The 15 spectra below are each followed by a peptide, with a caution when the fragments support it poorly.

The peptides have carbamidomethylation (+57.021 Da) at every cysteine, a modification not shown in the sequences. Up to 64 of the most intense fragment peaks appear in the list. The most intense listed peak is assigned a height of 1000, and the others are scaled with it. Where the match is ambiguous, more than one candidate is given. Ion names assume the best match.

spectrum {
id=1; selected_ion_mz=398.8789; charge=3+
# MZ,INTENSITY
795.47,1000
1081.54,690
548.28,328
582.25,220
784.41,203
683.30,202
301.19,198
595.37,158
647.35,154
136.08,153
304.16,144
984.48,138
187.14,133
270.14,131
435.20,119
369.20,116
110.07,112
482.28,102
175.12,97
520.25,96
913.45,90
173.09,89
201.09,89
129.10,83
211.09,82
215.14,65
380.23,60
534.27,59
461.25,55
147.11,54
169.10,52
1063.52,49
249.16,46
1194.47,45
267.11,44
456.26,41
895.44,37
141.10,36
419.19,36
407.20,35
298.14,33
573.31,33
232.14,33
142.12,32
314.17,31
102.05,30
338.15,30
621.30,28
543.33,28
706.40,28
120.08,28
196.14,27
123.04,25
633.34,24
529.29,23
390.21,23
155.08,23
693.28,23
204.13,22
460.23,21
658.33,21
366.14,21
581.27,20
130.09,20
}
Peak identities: 175.12: y1 +R, 390.21: y3 +TN, 461.25: y4 +A, 784.41: y7 +HVS, 913.45: y8 +E, 984.48: y9 +A, 1081.54: y10 +P, 548.28: b5, 647.35: b6 +V, 895.44: y8-H2O, 1063.52: y10-H2O, 298.14: internal PAE, 338.15: internal AEH, 435.20: internal PAEH, 534.27: internal PAEHV, 621.30: internal PAEHVS, 102.05: imm E, 110.07: imm H
Match: IPAEHVSATNR (confidence 99%)
Mass error: -0.3 ppm

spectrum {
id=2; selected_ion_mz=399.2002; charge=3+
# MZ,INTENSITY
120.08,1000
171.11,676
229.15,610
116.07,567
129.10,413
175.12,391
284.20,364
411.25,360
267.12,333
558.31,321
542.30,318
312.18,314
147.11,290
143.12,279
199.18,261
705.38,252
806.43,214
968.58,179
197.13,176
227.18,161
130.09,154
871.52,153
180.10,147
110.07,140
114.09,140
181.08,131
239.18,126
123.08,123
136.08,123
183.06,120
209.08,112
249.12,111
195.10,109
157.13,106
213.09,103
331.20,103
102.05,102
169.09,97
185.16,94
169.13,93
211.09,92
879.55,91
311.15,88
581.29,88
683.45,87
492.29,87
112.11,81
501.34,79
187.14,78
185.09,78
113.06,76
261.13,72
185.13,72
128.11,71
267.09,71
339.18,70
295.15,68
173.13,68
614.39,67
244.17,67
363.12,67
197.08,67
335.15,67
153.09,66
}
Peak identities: 175.12: y1 +R, 312.18: y2 +H, 411.25: y3 +V, 558.31: y4 +F, 705.38: y5 +F, 806.43: y6 +T, 261.13: b2 +IM(+15.99), 295.15: y2-NH3, 197.13: b2-CH4SO, 102.05: imm E, 110.07: imm H, 120.08: imm F
Match: IM(+15.99)ETFFVHR (confidence 90%)
Mass error: -5.7 ppm

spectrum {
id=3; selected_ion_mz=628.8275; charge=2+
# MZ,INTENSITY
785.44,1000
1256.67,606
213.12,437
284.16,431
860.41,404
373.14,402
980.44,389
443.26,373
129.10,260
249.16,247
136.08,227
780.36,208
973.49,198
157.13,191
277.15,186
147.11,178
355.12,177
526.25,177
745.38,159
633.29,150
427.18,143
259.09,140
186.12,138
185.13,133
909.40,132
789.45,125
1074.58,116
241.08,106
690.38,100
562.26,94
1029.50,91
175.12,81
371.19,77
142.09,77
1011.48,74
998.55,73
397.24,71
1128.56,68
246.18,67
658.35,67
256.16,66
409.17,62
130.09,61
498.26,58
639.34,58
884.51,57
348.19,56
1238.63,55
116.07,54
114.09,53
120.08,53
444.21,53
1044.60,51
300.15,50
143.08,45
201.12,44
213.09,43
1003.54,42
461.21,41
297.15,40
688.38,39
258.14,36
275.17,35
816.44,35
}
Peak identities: -
Match: unidentified

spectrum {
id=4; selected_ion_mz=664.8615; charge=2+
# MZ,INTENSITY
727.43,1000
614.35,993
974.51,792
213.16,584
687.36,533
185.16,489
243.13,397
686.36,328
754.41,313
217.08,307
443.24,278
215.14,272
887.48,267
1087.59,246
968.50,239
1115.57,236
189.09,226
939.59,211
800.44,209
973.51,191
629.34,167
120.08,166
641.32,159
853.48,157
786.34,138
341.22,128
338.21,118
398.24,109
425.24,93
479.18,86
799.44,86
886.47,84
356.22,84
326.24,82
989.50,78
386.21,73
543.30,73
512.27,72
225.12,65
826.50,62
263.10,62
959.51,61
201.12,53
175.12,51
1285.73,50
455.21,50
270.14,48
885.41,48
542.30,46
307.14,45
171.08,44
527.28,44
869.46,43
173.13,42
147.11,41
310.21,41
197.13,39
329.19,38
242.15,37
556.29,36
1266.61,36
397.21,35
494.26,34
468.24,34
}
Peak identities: 175.12: y1 +R, 329.19: y3 +PG, 386.21: y4 +G, 443.24: y5 +G, 542.30: y6 +V, 629.34: y7 +S, 686.36: y8 +G, 799.44: y9 +L, 973.51: y11 +SS, 243.13: b2 +EL, 356.22: b3 +I, 225.12: b2-H2O, 338.21: b3-H2O, 425.24: b4-H2O, 512.27: b5-H2O, 215.14: a2
Match: ELISSLGSVGGPGR (confidence 99%)
Mass error: -0.9 ppm

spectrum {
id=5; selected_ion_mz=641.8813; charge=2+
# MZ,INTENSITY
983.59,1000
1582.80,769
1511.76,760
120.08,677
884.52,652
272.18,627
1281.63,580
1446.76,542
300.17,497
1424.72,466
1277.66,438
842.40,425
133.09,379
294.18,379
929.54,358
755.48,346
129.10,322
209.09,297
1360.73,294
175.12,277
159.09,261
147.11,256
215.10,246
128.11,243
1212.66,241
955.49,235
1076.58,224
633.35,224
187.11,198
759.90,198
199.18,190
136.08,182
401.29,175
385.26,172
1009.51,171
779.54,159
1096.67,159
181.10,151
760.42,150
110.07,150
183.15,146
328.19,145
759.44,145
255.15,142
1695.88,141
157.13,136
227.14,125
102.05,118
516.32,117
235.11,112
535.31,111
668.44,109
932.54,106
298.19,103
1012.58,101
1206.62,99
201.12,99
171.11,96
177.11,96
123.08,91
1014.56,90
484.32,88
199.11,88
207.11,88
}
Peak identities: 175.12: y1 +R, 385.26: y3 +PL, 484.32: y4 +V, 668.44: y6 +AL, 755.48: y7 +S, 884.52: y8 +E, 983.59: y9 +V, 1096.67: y10 +L, 300.17: b2 +WL, 272.18: a2, 102.05: imm E, 159.09: imm W
Match: WLVESALVPLR (confidence 98%)
Mass error: +2.8 ppm

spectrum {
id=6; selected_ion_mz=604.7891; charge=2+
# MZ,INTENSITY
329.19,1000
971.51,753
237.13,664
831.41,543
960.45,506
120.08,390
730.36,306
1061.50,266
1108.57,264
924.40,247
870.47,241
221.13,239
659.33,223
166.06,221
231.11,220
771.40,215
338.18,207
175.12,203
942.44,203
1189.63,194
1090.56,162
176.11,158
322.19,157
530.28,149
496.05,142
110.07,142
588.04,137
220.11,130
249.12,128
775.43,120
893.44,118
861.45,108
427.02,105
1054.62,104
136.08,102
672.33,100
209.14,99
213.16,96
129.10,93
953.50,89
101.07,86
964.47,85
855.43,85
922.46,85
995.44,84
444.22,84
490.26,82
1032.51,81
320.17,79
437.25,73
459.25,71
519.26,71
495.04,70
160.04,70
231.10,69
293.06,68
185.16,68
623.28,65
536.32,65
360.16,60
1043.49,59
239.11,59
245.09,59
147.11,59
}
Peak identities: 175.12: y1 +R, 322.19: y2 +F, 459.25: y3 +H, 530.28: y4 +A, 659.33: y5 +E, 730.36: y6 +A, 831.41: y7 +T, 960.45: y8 +E, 1061.50: y9 +T, 249.12: b2 +FT, 942.44: y8-H2O, 1043.49: y9-H2O, 231.11: b2-H2O, 360.16: b3-H2O, 221.13: a2, 110.07: imm H, 120.08: imm F
Match: FTETAEAHFR (confidence 99%)
Mass error: +1.2 ppm

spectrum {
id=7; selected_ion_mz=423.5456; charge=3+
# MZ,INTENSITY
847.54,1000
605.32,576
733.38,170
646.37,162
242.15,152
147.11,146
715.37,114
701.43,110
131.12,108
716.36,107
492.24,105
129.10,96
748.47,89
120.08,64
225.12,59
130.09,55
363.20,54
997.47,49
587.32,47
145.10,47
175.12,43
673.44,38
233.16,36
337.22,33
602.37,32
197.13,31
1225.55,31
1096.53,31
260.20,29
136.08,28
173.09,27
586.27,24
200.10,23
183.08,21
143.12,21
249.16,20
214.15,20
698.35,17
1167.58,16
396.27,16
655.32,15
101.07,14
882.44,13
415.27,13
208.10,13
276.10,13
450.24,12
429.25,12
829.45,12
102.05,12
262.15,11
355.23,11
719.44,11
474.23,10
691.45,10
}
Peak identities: 175.12: y1 +R, 882.44: y7, 997.47: y8 +D, 1096.53: y9 +V, 1167.58: y10 +A, 173.09: b2 +TA, 145.10: a2, 102.05: imm E
Match: TAVDENHDLVR (confidence 90%)
Mass error: -0.6 ppm

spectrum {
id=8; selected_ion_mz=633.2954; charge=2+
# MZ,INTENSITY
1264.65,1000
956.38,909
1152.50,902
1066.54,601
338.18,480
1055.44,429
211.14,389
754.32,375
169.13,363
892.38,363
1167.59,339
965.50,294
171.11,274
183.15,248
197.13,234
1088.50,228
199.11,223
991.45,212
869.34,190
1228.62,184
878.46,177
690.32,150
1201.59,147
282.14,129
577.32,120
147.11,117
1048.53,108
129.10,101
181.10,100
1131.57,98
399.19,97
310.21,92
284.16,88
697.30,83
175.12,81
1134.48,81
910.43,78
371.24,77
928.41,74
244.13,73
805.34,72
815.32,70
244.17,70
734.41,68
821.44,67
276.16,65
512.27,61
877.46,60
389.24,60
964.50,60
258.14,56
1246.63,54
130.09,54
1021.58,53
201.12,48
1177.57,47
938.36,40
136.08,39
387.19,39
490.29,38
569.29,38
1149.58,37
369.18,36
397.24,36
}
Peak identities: 175.12: y1 +R, 338.18: y2 +Y, 697.30: y5 +PM(+15.99)D, 754.32: y6 +G, 869.34: y7 +D, 956.38: y8 +S, 1055.44: y9 +V, 1152.50: y10 +P, 211.14: b2 +LP, 310.21: b3 +V, 397.24: b4 +S, 512.27: b5 +D, 569.29: b6 +G, 928.41: b9 +PM(+15.99)D, 690.32: y6-CH4SO, 805.34: y7-CH4SO, 892.38: y8-CH4SO, 938.36: y8-H2O, 991.45: y9-CH4SO, 1088.50: y10-CH4SO, 1134.48: y10-H2O, 183.15: a2, 284.16: internal PVS, 399.19: internal PVSD, 136.08: imm Y
Match: LPVSDGPM(+15.99)DYR (confidence 99%)
Mass error: +0.4 ppm

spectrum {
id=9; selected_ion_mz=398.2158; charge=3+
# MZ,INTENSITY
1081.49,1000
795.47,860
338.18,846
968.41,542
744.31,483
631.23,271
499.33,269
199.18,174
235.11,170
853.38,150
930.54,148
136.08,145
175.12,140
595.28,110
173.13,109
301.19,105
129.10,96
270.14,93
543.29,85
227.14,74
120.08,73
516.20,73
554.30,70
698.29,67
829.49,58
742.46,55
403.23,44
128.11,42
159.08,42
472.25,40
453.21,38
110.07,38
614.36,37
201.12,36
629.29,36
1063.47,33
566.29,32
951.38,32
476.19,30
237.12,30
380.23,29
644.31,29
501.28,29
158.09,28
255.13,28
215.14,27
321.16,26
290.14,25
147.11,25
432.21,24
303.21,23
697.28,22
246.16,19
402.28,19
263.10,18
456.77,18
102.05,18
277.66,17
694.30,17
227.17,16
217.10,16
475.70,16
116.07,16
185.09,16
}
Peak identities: 175.12: y1 +R, 303.21: y2 +K, 402.28: y3 +V, 499.33: y4 +P, 614.36: y5 +D, 742.46: y6 +K, 829.49: y7 +S, 930.54: y8 +T, 263.10: b2 +DF, 290.14: b5 2+ +TSK, 694.30: b6 +D, 158.09: y1-NH3, 456.77: y8-H2O 2+, 235.11: a2, 120.08: imm F
Match: DFTSKDPVKR (confidence 99%)
Mass error: +0.7 ppm

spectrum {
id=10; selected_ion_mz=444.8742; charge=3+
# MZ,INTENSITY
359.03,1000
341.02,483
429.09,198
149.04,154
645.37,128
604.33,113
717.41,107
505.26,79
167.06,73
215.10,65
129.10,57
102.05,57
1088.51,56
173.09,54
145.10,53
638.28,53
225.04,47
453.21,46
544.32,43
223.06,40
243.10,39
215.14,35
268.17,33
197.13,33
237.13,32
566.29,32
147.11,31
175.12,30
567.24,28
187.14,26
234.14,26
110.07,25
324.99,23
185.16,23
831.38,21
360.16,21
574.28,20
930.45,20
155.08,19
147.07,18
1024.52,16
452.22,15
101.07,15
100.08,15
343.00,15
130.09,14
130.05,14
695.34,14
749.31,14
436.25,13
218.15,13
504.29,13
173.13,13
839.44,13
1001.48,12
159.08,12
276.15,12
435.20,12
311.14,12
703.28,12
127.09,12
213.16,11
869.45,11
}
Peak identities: 147.11: y1 +K, 218.15: y2 +A, 452.22: y4 +M(+15.99)S, 567.24: y5 +D, 638.28: y6 +A, 237.13: b2 +VH, 453.21: b4 +SE, 566.29: b5 +L, 695.34: b6 +E, 129.10: y1-H2O, 130.09: y1-NH3, 574.28: y6-CH4SO, 749.31: y7-H2O, 435.20: b4-H2O, 102.05: imm E, 110.07: imm H
Match: VHSELEADM(+15.99)SAK (confidence 90%)
Mass error: -1.5 ppm

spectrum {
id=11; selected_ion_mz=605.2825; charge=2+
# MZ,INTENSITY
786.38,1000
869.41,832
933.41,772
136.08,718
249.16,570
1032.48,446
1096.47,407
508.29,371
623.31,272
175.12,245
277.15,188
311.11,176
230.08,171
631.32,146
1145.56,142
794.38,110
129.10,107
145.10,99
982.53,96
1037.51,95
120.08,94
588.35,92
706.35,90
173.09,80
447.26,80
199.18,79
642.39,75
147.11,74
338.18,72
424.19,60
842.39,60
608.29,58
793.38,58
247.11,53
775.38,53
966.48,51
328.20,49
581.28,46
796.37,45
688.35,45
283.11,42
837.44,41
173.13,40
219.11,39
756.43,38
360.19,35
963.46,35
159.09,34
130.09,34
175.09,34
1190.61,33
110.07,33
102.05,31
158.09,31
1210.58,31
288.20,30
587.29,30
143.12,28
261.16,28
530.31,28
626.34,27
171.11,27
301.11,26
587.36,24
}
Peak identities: 175.12: y1 +R, 338.18: y2 +Y, 508.29: y4 +GL, 623.31: y5 +D, 786.38: y6 +Y, 933.41: y7 +M(+15.99), 1096.47: y8 +Y, 277.15: b2 +IY, 424.19: b3 +M(+15.99), 158.09: y1-NH3, 869.41: y7-CH4SO, 1032.48: y8-CH4SO, 360.19: b3-CH4SO, 249.16: a2, 143.12: internal GL-CO, 171.11: internal GL, 283.11: internal YM(+15.99)-CO, 311.11: internal YM(+15.99), 136.08: imm Y
Match: IYM(+15.99)YDGLYR (confidence 99%)
Mass error: -2.6 ppm

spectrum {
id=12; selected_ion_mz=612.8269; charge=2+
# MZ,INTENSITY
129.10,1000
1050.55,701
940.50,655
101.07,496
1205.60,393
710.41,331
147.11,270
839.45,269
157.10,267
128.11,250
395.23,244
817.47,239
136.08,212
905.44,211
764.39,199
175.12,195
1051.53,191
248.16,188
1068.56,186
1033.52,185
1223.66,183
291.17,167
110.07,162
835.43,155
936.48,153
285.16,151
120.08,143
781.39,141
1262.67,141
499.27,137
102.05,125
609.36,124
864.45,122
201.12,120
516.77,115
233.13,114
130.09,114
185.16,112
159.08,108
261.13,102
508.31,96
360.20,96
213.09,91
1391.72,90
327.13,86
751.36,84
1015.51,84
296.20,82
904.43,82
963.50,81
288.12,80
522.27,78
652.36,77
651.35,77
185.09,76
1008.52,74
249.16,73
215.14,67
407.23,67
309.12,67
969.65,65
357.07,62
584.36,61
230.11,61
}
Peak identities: 147.11: y1 +K, 248.16: y2 +T, 395.23: y3 +F, 508.31: y4 +L, 609.36: y5 +T, 710.41: y6 +T, 839.45: y7 +E, 940.50: y8 +T, 1068.56: y9 +Q, 157.10: b2 +GV, 285.16: b3 +Q, 130.09: y1-NH3, 1050.55: y9-H2O, 1051.53: y9-NH3, 129.10: a2, 215.14: internal TL, 230.11: internal QT, 101.07: imm Q, 102.05: imm E, 120.08: imm F
Match: GVQTETTLFTK (confidence 99%)
Mass error: -0.4 ppm

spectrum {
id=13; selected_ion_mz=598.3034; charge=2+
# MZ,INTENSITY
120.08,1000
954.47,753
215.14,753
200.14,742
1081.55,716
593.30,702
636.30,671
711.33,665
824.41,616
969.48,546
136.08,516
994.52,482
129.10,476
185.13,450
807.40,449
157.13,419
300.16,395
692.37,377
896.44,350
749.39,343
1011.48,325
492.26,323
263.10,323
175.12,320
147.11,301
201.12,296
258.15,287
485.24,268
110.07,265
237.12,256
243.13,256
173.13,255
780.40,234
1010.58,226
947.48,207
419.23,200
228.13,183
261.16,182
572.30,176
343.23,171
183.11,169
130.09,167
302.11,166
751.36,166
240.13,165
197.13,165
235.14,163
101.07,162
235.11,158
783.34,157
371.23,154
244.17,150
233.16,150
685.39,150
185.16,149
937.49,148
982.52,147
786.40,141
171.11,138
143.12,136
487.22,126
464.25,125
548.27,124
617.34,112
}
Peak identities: 147.11: y1 +K, 464.25: y4 +AM(+15.99)V, 636.30: y6 +GD, 749.39: y7 +L, 1011.48: y9 +DF, 185.13: b2 +LA, 300.16: b3 +D, 129.10: y1-H2O, 130.09: y1-NH3, 572.30: y6-CH4SO, 685.39: y7-CH4SO, 947.48: y9-CH4SO, 157.13: a2, 120.08: imm F
Match: LADFLGDAM(+15.99)VK (confidence 99%)
Mass error: -2.7 ppm

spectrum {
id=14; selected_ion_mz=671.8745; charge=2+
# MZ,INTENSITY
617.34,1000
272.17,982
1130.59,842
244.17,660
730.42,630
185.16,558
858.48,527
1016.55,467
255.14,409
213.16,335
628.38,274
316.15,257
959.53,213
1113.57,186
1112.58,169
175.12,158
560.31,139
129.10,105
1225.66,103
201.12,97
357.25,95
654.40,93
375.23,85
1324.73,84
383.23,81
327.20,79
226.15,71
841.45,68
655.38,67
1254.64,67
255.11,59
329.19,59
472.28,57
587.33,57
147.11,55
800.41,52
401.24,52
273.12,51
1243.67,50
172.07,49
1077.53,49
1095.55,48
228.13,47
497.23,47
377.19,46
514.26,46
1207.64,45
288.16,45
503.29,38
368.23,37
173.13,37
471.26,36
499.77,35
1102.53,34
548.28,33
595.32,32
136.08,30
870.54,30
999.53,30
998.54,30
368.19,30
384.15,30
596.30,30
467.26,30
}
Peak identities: 175.12: y1 +R, 375.23: y3 +SI, 503.29: y4 +Q, 560.31: y5 +G, 617.34: y6 +G, 730.42: y7 +L, 858.48: y8 +Q, 959.53: y9 +T, 1016.55: y10 +G, 1130.59: y11 +N, 1243.67: y12 +L, 213.16: b2 +VL, 327.20: b3 +N, 841.45: y8-NH3, 471.26: y9-H2O 2+, 998.54: y10-H2O, 999.53: y10-NH3, 499.77: y10-H2O 2+, 1112.58: y11-H2O, 1113.57: y11-NH3, 1225.66: y12-H2O, 467.26: b5-H2O, 595.32: b6-H2O, 596.30: b6-NH3, 185.16: a2, 172.07: internal NG, 173.13: internal SI-CO, 201.12: internal SI, 228.13: internal LN, 255.11: internal NGT-H2O, 273.12: internal NGT
Match: VLNGTQLGGQSIR (confidence 99%)
Mass error: -1.5 ppm

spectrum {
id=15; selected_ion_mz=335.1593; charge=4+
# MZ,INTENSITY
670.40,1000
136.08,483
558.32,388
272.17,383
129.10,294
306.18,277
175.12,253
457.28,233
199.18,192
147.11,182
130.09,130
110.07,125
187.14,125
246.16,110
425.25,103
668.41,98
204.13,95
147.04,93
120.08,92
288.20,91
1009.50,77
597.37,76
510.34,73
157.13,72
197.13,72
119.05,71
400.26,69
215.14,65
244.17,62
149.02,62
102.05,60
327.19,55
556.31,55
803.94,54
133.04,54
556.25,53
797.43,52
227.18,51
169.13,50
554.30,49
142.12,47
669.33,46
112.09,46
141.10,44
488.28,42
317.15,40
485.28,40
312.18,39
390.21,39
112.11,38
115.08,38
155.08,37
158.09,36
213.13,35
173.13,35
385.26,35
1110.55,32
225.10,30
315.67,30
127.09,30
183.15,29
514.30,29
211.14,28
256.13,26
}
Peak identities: 175.12: y1 +R, 288.20: y2 +I, 213.13: y3 2+ +H, 554.30: y4 +E, 669.33: y5 +D, 797.43: y6 +K, 158.09: y1-NH3, 390.21: y6-H2O 2+, 1009.50: y8-H2O, 1110.55: y9-CH4SO, 102.05: imm E, 110.07: imm H, 112.09: imm R-NH3, 136.08: imm Y
Match: YM(+15.99)TEKDEHIR (confidence 99%)
Mass error: -0.0 ppm

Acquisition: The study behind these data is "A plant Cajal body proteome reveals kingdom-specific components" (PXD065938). This sample is of Nicotiana benthamiana origin. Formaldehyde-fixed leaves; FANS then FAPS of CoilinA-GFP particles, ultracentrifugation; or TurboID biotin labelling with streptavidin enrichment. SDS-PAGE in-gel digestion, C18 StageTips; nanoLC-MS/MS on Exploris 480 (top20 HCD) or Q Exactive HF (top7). The peptides come from proteins digested with trypsin. The software merged each recognised isotope cluster into one peak at charge 1.